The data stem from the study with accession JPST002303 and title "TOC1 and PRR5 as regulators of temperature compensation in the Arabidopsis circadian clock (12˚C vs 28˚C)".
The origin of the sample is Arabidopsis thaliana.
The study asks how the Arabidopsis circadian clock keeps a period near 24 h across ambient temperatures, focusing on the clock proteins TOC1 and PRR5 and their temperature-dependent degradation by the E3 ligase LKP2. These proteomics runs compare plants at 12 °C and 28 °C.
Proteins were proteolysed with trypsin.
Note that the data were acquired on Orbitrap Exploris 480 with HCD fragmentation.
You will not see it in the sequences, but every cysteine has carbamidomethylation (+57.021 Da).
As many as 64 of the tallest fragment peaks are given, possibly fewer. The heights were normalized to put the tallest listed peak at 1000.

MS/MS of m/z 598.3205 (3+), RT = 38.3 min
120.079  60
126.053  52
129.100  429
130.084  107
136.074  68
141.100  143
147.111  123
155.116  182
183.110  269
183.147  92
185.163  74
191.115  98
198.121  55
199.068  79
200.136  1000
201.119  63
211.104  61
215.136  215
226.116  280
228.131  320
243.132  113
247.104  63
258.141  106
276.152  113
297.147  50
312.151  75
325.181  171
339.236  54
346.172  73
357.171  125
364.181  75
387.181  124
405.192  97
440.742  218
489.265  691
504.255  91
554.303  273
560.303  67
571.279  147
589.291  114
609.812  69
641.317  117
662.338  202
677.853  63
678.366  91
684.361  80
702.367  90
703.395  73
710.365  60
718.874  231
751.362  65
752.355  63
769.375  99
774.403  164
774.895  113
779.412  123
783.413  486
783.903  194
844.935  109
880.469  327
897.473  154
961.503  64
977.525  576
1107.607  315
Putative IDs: {"NLELSEPIKQHVEEK": "99%"}
Modified residues: none | Elemental formula: C78H129N21O27 | Monoisotopic mass: 1791.9367 Da | Intensity explained: 51% | Bond coverage: 11 of 14 | Precursor neutral mass: 1791.940 Da
Ion assignments: 129.100 = y1-H2O | 130.084 = y1-NH3 | 147.111 = y1 | 183.110 = int(LS-H2O) | 200.136 = a2 | 201.119 = int(LS) | 211.104 = b2-NH3 | 215.136 = int(LE-CO) | 228.131 = b2 | 243.132 = int(LE) | 258.141 = y2-H2O | 276.152 = y2 | 339.236 = int(PIK) | 357.171 = b3 | 387.181 = y3-H2O | 405.192 = y3 | 504.255 = y4 | 554.303 = y9(2+) | 609.812 = y10-H2O(2+) | 641.317 = y5 | 662.338 = y11(2+) | 710.365 = y12-NH3(2+) | 718.874 = y12(2+) | 751.362 = y6-H2O | 752.355 = y6-NH3 | 769.375 = y6 | 774.403 = y13-H2O(2+) | 774.895 = y13-NH3(2+) | 897.473 = y7 | 1107.607 = y9